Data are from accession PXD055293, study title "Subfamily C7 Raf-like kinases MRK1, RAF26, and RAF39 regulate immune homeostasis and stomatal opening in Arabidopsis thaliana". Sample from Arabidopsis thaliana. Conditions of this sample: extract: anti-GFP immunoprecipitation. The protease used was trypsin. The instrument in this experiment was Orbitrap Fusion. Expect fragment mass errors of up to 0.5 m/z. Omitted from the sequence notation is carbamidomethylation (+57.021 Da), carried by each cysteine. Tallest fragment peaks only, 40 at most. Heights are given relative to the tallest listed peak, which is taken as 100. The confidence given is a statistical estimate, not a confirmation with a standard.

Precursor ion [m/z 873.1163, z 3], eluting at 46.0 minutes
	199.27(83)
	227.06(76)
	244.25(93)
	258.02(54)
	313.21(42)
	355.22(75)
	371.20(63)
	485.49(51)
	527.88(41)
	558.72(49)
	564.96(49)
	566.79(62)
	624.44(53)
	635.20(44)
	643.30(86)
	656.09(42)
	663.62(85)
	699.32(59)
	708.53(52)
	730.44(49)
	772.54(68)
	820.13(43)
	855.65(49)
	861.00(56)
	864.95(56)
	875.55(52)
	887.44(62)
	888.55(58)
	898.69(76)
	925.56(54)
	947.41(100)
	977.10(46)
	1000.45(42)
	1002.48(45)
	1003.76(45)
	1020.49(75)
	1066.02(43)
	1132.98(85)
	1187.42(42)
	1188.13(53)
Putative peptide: ILQELQPHDGNILQMDESALQPK
Posterior probability: 90%
Elemental formula: C113H185N31O38S; Monoisotopic mass: 2616.3218 Da; Mass error: +2.0 ppm; Matched intensity: 33%; Bond coverage: 8 of 22; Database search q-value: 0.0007; Precursor neutral mass: 2616.327 Da; Stretches of unproven order: E4-Q6, H8-M15, D16-E17, S18-A19, L20-Q21, P22-K23
Matched peaks: 244.25 y2; 485.49 y4; 643.30 y6; 887.44 y8; 898.69 y16(2+); 947.41 y17(2+); 227.06 b2; 355.22 b3; 199.27 a2; 772.54 y7 or y14(2+)